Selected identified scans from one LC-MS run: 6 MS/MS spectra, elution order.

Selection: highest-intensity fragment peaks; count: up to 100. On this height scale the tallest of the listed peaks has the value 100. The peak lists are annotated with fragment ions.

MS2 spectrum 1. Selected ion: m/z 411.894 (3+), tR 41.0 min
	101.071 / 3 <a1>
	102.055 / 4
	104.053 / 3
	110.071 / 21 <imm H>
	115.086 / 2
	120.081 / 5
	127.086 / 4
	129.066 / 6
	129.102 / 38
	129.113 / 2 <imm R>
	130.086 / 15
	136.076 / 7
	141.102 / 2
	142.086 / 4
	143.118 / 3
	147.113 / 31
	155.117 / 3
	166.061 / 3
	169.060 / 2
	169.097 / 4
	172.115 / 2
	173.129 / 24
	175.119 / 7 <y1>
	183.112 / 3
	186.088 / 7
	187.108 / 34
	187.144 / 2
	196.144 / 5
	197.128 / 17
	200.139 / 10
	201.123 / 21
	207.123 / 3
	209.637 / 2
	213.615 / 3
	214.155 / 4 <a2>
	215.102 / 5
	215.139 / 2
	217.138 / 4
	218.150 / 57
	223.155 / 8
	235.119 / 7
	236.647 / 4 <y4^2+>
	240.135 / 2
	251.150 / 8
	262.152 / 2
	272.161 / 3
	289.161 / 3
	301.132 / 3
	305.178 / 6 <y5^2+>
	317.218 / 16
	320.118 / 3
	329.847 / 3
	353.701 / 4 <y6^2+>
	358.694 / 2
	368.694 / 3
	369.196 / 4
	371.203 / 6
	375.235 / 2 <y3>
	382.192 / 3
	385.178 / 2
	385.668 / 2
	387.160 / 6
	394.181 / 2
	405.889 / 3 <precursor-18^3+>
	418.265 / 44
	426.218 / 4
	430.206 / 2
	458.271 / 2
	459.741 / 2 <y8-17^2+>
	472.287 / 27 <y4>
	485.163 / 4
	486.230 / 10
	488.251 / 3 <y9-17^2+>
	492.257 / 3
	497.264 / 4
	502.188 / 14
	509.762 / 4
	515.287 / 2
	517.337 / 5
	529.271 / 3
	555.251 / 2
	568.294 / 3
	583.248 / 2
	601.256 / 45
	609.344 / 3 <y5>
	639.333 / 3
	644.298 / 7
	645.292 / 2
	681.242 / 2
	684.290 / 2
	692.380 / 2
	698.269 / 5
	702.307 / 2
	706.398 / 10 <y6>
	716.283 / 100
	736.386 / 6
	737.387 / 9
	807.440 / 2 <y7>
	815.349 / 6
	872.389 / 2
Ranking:
#1 QIGQTPHPVTR (high, 90%)
Bond coverage: 6 of 10
Residues the ladder does not order: Q1-Q4, V9-T10

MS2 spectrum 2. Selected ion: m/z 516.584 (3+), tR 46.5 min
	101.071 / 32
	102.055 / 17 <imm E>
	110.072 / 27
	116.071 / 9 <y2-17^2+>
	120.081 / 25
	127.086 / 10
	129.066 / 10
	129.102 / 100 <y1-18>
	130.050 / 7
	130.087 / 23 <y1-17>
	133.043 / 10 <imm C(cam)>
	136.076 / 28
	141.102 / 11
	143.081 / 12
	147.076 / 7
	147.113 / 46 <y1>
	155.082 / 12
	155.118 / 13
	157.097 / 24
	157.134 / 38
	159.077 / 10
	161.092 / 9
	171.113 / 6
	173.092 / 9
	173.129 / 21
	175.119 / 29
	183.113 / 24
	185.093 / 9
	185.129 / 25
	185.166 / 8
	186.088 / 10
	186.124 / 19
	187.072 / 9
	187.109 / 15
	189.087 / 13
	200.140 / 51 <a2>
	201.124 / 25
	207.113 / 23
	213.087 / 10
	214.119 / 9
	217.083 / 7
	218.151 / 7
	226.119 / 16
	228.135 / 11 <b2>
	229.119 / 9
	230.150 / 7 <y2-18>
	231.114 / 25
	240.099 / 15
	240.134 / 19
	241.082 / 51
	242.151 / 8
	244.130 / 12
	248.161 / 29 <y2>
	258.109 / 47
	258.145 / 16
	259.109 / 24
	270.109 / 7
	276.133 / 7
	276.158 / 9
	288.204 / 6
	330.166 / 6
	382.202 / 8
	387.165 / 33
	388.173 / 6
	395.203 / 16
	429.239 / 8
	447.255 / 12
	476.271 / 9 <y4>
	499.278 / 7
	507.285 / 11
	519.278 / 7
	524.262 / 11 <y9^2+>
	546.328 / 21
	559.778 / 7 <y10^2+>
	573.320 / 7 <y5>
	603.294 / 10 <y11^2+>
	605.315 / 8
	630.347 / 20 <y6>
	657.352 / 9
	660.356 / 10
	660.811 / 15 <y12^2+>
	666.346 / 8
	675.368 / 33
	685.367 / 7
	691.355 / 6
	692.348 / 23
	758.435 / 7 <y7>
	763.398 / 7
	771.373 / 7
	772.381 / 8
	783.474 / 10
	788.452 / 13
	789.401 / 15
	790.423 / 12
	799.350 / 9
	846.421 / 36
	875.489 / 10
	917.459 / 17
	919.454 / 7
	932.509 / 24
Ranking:
#1 NLDSAC[Carbamidomethyl]EKGPDITK (very high, 99%)
Bond coverage: 10 of 13
Residues the ladder does not order: N1-L2, C6-E7, D11-I12
Looks chimeric with: VGSLEVAQTK (2+), giving 157.097 -> b2, 244.130 -> b3, 447.255 -> y4, 546.328 -> y5, 675.368 -> y6, 788.452 -> y7, 875.489 -> y8, 932.509 -> y9

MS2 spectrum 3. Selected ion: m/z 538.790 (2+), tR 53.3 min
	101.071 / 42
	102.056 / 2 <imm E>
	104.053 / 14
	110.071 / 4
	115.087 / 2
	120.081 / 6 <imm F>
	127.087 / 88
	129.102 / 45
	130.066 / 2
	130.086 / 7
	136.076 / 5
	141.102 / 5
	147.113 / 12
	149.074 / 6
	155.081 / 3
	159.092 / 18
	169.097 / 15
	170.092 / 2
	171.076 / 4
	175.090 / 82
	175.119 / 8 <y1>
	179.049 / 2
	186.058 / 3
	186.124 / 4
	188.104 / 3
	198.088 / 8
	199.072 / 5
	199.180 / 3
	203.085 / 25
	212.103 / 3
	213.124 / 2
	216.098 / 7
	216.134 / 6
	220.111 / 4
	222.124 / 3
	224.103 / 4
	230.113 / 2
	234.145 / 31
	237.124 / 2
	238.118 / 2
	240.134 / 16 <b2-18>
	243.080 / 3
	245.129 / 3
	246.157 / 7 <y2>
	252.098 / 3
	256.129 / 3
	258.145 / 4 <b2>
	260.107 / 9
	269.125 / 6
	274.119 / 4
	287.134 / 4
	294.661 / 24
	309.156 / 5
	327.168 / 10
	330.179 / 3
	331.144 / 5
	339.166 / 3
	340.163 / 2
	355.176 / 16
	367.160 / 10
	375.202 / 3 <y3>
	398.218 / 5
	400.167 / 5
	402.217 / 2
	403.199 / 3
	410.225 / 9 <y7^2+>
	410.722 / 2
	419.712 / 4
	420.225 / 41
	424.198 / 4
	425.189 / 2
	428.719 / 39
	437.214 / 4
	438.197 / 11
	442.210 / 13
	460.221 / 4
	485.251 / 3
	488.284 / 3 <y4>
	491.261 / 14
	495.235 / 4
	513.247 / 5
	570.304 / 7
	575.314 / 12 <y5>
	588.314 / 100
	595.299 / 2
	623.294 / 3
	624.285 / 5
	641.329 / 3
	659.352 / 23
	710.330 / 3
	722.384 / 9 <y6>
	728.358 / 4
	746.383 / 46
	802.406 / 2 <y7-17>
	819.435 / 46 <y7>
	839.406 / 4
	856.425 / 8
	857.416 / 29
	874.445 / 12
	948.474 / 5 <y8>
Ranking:
#1 KEPFSIEAR (high, 90%)
Bond coverage: 8 of 8
Residues the ladder does not order: none
Looks chimeric with: AMQSAPAWSK (2+), giving 147.113 -> y1, 203.085 -> b2, 234.145 -> y2, 331.144 -> b3, 420.225 -> y3, 491.261 -> y4, 588.314 -> y5, 659.352 -> y6, 746.383 -> y7, 874.445 -> y8

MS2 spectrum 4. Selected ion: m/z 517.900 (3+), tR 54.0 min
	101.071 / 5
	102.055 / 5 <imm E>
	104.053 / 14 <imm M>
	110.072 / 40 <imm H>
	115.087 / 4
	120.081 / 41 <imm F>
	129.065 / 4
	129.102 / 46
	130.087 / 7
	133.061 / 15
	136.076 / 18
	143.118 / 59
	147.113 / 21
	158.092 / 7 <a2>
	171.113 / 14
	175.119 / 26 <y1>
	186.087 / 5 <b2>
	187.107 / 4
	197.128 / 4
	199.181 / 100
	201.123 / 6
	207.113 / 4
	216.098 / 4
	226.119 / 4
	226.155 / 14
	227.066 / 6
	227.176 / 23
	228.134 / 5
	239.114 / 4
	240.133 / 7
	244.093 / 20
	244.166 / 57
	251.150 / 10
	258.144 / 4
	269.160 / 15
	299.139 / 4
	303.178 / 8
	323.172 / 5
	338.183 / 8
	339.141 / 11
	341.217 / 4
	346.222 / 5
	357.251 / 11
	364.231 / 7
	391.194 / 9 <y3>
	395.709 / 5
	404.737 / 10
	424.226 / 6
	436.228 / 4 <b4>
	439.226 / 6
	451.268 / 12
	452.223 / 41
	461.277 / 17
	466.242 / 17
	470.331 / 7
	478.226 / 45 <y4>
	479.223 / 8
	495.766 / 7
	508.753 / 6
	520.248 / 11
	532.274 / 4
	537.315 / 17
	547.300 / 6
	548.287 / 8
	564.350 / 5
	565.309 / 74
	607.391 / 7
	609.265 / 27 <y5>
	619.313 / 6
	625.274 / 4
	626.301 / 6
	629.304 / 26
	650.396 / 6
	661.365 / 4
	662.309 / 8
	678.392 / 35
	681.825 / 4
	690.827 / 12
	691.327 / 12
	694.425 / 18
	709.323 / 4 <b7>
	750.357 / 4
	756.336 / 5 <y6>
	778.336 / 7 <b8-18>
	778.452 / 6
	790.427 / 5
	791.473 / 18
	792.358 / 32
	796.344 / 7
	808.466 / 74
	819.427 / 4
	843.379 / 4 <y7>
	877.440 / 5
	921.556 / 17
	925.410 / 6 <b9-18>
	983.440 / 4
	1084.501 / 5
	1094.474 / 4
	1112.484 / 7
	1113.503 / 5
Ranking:
#1 NALHGSESFMSSER (very high, 99%)
Bond coverage: 8 of 13
Residues the ladder does not order: N1-A2, L3-H4, G5-E7, S12-E13

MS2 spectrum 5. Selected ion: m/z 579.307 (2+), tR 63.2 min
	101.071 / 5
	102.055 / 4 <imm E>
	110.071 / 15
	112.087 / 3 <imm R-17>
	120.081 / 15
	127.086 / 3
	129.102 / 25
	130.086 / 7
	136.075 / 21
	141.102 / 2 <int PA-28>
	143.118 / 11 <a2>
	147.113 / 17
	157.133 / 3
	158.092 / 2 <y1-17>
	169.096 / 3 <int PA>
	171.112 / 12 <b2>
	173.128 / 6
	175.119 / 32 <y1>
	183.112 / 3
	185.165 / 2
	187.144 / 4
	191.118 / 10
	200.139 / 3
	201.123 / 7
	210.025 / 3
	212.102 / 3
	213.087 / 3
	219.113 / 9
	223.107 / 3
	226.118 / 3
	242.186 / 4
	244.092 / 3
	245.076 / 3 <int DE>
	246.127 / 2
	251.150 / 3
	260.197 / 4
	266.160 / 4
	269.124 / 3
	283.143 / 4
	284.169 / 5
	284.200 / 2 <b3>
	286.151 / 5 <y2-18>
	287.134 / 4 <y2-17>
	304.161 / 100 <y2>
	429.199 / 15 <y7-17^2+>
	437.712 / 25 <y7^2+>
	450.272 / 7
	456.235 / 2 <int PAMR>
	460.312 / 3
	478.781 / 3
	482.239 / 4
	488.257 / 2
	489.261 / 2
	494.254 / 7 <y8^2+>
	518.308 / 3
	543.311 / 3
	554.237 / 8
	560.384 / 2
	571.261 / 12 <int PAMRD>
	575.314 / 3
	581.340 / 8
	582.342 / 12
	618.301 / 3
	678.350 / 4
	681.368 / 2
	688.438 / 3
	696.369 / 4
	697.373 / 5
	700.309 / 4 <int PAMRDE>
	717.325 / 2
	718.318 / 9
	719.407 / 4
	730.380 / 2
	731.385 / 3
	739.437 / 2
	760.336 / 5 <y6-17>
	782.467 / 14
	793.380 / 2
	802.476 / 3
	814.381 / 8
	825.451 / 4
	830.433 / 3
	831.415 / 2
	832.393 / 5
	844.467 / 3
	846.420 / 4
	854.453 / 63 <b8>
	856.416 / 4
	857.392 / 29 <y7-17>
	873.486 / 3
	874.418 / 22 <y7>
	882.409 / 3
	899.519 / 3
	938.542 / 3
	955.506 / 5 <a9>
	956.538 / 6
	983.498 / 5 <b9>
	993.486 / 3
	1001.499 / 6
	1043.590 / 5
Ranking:
#1 GLIPAMRDER (high, 95%)
Bond coverage: 4 of 9
Residues the ladder does not order: G1-L2, P4-D8

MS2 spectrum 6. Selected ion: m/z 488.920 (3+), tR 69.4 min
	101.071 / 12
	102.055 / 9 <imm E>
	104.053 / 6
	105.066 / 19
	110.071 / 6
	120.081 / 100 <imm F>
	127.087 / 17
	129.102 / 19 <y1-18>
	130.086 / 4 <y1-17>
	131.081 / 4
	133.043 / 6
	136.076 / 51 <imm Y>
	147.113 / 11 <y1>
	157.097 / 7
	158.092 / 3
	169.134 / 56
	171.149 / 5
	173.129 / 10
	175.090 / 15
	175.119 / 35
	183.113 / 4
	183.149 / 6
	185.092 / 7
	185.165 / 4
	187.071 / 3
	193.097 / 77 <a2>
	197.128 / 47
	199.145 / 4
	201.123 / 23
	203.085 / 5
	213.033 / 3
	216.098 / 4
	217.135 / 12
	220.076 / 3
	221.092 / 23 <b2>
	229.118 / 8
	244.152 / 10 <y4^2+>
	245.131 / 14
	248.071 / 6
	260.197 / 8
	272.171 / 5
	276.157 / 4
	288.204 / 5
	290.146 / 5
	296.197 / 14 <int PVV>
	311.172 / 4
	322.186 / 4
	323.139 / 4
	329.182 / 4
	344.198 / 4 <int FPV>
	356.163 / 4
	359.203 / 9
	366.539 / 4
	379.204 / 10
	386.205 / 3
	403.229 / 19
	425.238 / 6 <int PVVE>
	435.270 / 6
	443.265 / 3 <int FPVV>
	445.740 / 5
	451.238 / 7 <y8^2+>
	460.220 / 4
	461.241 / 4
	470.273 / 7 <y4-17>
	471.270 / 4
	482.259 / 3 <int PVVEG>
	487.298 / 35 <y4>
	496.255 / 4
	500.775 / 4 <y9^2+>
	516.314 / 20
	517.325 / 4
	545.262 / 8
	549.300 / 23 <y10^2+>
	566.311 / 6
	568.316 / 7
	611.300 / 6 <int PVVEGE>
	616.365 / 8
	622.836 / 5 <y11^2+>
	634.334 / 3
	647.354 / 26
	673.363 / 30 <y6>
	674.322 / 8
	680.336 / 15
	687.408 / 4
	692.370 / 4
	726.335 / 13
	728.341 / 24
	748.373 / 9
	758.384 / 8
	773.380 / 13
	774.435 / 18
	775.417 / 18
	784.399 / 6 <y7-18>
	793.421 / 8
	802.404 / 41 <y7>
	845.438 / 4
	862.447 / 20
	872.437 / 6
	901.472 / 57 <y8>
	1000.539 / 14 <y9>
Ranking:
#1 GYFPVVEGEPSRK (very high, 99%)
Bond coverage: 8 of 12
Residues the ladder does not order: G1-Y2, G8-E9, P10-R12

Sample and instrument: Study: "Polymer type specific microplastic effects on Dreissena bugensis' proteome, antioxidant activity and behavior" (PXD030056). The sample material stems from Dreissena rostriformis bugensis. The sample: material: digestive gland. The digestion used trypsin. Which instrument? Q Exactive HF-X.